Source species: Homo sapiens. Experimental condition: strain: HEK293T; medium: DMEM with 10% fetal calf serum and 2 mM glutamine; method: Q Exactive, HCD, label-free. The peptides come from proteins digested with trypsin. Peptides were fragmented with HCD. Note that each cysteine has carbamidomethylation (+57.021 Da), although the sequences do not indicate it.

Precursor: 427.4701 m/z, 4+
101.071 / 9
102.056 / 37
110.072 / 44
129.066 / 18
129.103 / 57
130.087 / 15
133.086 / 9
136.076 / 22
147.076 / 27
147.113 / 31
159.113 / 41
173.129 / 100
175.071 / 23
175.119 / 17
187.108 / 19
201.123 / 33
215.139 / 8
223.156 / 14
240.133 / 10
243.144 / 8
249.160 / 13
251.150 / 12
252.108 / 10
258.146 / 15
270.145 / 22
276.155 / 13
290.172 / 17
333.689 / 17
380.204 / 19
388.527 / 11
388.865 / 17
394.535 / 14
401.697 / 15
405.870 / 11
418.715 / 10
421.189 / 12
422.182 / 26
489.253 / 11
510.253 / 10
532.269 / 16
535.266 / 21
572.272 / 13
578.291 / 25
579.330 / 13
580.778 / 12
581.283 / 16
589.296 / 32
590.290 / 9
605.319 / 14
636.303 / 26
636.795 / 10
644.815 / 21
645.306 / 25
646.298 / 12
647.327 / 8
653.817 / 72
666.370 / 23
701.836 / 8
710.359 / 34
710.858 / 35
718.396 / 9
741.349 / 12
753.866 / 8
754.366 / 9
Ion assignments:
- 173.13: a2
- 653.82: y11++
- 129.10: y1-H2O
- 102.06: Imm-E
- 710.86: y12++ isotope
- 710.36: y12++
- 201.12: b2
- 589.30: y10++
- 147.11: y1
- 645.31: y11-NH3++
- 270.15: b3-H2O
- 644.82: y11-H2O++
- 581.28: y10-NH3++ isotope
- 532.27: y9++
- 130.09: y1-NH3
- 258.15: y2-H2O
- 276.16: y2
- 580.78: y10-NH3++
- 754.37: y13++ isotope
- 753.87: y13++
- 701.84: y12-NH3++
Candidates:
  LSSLENSSNKNEKEK, 0.99
Formula: C69H119N21O29
Theoretical neutral mass: 1705.8483 Da
Precursor error: +1.8 ppm
Cleavages seen: 7 of 14
From protein: Methylcytosine dioxygenase TET2 (TET2, Q6N021)
Protein positions: 1479-1493
Species: Homo sapiens
Measured neutral mass: 1705.851 Da
Order taken from the database: L1-S2, S7-K13